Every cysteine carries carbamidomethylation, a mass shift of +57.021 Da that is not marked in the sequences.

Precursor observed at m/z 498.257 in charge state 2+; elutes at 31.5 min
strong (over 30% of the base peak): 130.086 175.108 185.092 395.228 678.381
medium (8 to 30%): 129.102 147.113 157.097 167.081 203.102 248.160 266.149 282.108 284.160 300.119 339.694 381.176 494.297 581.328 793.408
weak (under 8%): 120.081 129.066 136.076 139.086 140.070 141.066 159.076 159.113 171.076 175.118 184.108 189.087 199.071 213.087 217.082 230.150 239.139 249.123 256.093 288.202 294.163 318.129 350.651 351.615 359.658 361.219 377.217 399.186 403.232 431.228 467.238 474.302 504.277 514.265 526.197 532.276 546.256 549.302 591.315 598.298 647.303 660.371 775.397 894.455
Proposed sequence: TTDPSVFTK
Certainty: very strong
Mods: none
Elemental formula: C44H70N10O16
Calculated mass: 994.4971 Da
Protein's organism: Saccharomyces cerevisiae
Residues the ladder does not order: none
Ion assignments:
120.081 → imm F
129.102 → y_1-H2O+
130.086 → y_1-NH3+
147.113 → y_1+
175.108 → a_2+
185.092 → b_2-H2O+
189.087 → internal-TD-CO
199.071 → internal-TD-H2O
203.102 → b_2+
213.087 → internal-DP
217.082 → internal-TD
230.150 → y_2-H2O+
239.139 → y_4-NH3++
248.160 → y_2+
249.123 → internal-FT
266.149 → internal-PSV-H2O
284.160 → internal-PSV
300.119 → b_3-H2O+
318.129 → b_3+
339.694 → y_6++
377.217 → y_3-H2O+
395.228 → y_3+
399.186 → internal-DPSV
431.228 → internal-PSVF
494.297 → y_4+
532.276 → internal-PSVFT
581.328 → y_5+
660.371 → y_6-H2O+
678.381 → y_6+
775.397 → y_7-H2O+
793.408 → y_7+
894.455 → y_8+

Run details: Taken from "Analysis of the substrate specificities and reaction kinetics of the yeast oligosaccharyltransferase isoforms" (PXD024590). Sampled organism(s): Saccharomyces cerevisiae. Recorded for this sample: strain: BY4742 derivative; material: purified oligosaccharyltransferase complex; genotype: OST3 complex only (ost6 deletion, OST3 overexpression, OST4-1D4 tag); extract: tryptic peptides, EndoH deglycosylated. Digestion was done with trypsin. The spectra come from Q Exactive, and fragmentation was by HCD.